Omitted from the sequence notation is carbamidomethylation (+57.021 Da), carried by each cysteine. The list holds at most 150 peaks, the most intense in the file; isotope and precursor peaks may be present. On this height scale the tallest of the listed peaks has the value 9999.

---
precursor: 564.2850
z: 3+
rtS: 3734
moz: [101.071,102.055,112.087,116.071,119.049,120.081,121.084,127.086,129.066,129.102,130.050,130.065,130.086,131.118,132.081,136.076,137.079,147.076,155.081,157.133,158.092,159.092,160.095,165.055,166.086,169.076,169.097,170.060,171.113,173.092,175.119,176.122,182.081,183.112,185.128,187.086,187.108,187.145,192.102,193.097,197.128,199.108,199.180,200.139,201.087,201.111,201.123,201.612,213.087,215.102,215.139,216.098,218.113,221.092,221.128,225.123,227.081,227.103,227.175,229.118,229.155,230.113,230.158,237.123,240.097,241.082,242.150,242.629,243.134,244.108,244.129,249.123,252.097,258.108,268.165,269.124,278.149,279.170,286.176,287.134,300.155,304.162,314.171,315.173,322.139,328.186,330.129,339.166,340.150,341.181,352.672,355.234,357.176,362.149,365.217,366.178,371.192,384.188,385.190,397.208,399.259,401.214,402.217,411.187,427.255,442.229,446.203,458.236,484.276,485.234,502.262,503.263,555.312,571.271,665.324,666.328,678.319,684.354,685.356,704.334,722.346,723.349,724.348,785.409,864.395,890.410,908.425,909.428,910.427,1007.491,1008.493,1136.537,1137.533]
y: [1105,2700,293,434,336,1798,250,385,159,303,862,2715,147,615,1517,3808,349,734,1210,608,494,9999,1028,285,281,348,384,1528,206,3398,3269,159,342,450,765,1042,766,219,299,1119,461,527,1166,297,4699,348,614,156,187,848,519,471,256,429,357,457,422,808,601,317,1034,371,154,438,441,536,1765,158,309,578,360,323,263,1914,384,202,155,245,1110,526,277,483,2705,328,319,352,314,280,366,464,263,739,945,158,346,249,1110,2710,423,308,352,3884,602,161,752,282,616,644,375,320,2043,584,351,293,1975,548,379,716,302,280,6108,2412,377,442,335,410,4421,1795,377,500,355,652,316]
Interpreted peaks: y1+ +R at 175.12, y2+ +E at 304.16, y3+ +P at 401.21, y3++ at 201.11, y4+ +T at 502.26, y5+ +Y at 665.32, y6+ +G at 722.35, y7+ +W at 908.43, y8+ +V at 1007.49, y9+ +E at 1136.54, b2+ +AE at 201.09, b3+ +I at 314.17, b4+ +L at 427.26, b5+ +Q at 555.31, b6+ +E at 684.35, y1-NH3+ at 158.09, y2-NH3+ at 287.13, y3-NH3+ at 384.19, y4-NH3+ at 485.23, y4-H2O++ at 242.63, y6-H2O+ at 704.33, y6-H2O++ at 352.67, y7-H2O+ at 890.41, y7-NH3++ at 446.20, a2+ at 173.09, a3+ at 286.18, a4+ at 399.26, int(TP-CO) at 171.11, int(GY-CO) at 193.10, int(TP) at 199.11, int(IL-CO) at 199.18, int(EV-CO) at 201.12, int(EI-CO) at 215.14, int(GY) at 221.09, int(EI-H2O) at 225.12, int(PE) at 227.10, int(IL) at 227.18, int(EV) at 229.12, int(QE-CO) at 230.11, int(QE-H2O) at 240.10, int(LQ) at 242.15, int(EI) at 243.13, int(WG) at 244.11, int(QE) at 258.11, int(GYT) at 322.14, int(QEV-H2O) at 339.17, int(ILQ) at 355.23, int(QEV) at 357.18, int(LQE) at 371.19, int(EILQ) at 484.28, imm. Q at 101.07, imm. E at 102.06, imm. R-NH3 at 112.09, imm. Y at 136.08, imm. W at 159.09, imm. Y 13C at 137.08, imm. W 13C at 160.10, y1+ 13C at 176.12, y3++ 13C at 201.61, b3+ 13C at 315.17, y3-NH3+ 13C at 385.19, y3+ 13C at 402.22, y4+ 13C at 503.26, y5+ 13C at 666.33, b6+ 13C at 685.36, y6+ 13C at 723.35, y6+ 13C2 at 724.35, y7+ 13C at 909.43, y7+ 13C2 at 910.43, y8+ 13C at 1008.49, y9+ 13C at 1137.53
Peptide matches: {"AEILQEVWGYTPER": "99%"}
Formula: C77H115N19O24
Theoretical neutral mass: 1689.8362 Da
Mass error: -1.8 ppm
Share of listed intensity explained: 73%
Backbone bonds with an ion: 12 of 13
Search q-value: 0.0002
Precursor neutral mass: 1689.833 Da
Residues whose order the peaks leave open: A1-E2

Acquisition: This sample is of Synechococcus elongatus PCC 7942 = FACHB-805 origin. Sample conditions: strain: PCC 7942; material: isolated thylakoid membranes; genotype: wild type; medium: BG11; treatment: growth light (40 µmol photons m-2 s-1); time: 14 days. The protease here was trypsin. The measurements were made on Q Exactive.